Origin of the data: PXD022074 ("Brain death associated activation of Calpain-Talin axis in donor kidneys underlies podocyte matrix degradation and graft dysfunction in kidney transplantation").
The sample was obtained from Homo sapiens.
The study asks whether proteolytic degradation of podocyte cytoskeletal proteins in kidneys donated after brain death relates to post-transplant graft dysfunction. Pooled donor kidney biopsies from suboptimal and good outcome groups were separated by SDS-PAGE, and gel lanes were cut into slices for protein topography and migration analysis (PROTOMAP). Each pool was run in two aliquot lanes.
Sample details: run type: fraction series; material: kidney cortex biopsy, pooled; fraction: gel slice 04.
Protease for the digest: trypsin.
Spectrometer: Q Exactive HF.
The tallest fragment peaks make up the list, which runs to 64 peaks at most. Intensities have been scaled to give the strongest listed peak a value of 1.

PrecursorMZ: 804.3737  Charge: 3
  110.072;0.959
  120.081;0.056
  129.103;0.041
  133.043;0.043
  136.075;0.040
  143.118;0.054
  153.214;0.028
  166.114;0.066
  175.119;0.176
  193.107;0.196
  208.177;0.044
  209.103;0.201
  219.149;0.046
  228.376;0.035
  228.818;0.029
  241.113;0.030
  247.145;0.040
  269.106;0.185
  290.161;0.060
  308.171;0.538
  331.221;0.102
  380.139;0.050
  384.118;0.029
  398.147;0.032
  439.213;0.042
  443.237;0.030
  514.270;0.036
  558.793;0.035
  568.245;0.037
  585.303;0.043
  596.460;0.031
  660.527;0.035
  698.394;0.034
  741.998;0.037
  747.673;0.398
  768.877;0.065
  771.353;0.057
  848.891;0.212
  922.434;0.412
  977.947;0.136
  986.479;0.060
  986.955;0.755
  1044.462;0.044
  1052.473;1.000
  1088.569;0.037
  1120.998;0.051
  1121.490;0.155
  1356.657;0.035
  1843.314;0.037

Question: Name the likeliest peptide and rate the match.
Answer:
1. VAHMEFC[+57.0215]YQELC[+57.0215]QLAAERR - 99%

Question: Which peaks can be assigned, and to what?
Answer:
| m/z | ion |
|---|---|
| 110.072 | Imm-H |
| 120.081 | Imm-F |
| 133.043 | Imm-C(cam) |
| 136.075 | Imm-Y |
| 143.118 | a2 |
| 166.114 | y2^2 |
| 175.119 | y1 |
| 209.103 | internal AH |
| 241.113 | internal HM-CO |
| 269.106 | internal HM |
| 290.161 | b3-H2O |
| 308.171 | b3 |
| 331.221 | y2 |
| 380.139 | internal HME-H2O |
| 398.147 | internal HME |
| 439.213 | b4 |
| 443.237 | y3-NH3 |
| 514.270 | y4-NH3 |
| 558.793 | y9^2 |
| 568.245 | b5 |
| 585.303 | y5-NH3 |
| 698.394 | y6-NH3 |
| 747.673 | y17^3 |
| 768.877 | y12^2 |
| 771.353 | y18^3 |
| 848.891 | y13^2 |
| 922.434 | y14^2 |
| 977.947 | y15-H2O^2 |
| 986.479 | y8-NH3 |
| 986.955 | y15^2 |
| 1052.473 | y16^2 |
| 1120.998 | y17^2 |
| 1356.657 | y11-NH3 |